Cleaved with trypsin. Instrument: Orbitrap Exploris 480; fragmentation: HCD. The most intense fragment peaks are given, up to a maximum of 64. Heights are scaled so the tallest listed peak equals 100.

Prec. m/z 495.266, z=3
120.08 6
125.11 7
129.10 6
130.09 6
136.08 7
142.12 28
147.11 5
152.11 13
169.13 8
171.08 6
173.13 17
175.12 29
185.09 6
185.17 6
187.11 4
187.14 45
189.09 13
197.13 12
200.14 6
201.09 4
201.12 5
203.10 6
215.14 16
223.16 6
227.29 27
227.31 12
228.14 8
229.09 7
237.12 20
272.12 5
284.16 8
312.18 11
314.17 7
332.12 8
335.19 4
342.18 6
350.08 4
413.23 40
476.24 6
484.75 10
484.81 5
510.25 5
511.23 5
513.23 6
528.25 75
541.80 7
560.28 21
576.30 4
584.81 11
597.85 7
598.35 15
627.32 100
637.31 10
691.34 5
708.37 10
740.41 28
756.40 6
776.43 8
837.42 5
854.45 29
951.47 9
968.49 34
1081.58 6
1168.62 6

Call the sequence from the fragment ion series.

A precursor at m/z 495.266 with charge 3+ means a neutral mass of 1482.776 Da.

y ions in order from the C-terminus, measured from water plus a proton (19.018):
y1 175.12: +156.10 = R
y2 312.18: +137.06 = H
y3 413.23: +101.05 = T
y4 528.25: +115.02 = D
y5 627.32: +99.07 = V
y6 740.41: +113.09 = L/I
y7 854.45: +114.04 = N
y8 968.49: +114.04 = N
y9 1081.58: +113.09 = L/I
y10 1168.62: +87.04 = S
The gap from the last y ion to the whole peptide (MH+) is 315.16, which corresponds to a gap, left open

The steps fix (315.16 Da)SLNNLVDTHR, where a mass stands for residues that they leave open. I and L are not distinguished.

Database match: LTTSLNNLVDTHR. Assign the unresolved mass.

Gap 315.16 -> LTT (315.179)
Total: 1482.779 Da calculated, 1482.776 Da from the precursor.

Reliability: confident
Assignments:
* 171.08 = internal TS-H2O
* 173.13 = internal SL-CO
* 175.12 = y1
* 185.09 = internal TT-H2O
* 187.14 = a2
* 189.09 = internal TS
* 197.13 = b2-H2O
* 200.14 = internal LN-CO
* 201.12 = internal SL
* 203.10 = internal TT
* 215.14 = b2
* 228.14 = internal LN
* 229.09 = internal NN
* 312.18 = y2
* 314.17 = y5^2
* 342.18 = internal LNN
* 413.23 = y3
* 476.24 = y8-NH3^2
* 484.75 = y8^2
* 510.25 = y4-H2O
* 511.23 = y4-NH3
* 528.25 = y4
* 576.30 = y10-NH3^2
* 584.81 = y10^2
* 627.32 = y5
* 740.41 = y6
* 837.42 = y7-NH3
* 854.45 = y7
* 951.47 = y8-NH3
* 968.49 = y8
* 1081.58 = y9
* 1168.62 = y10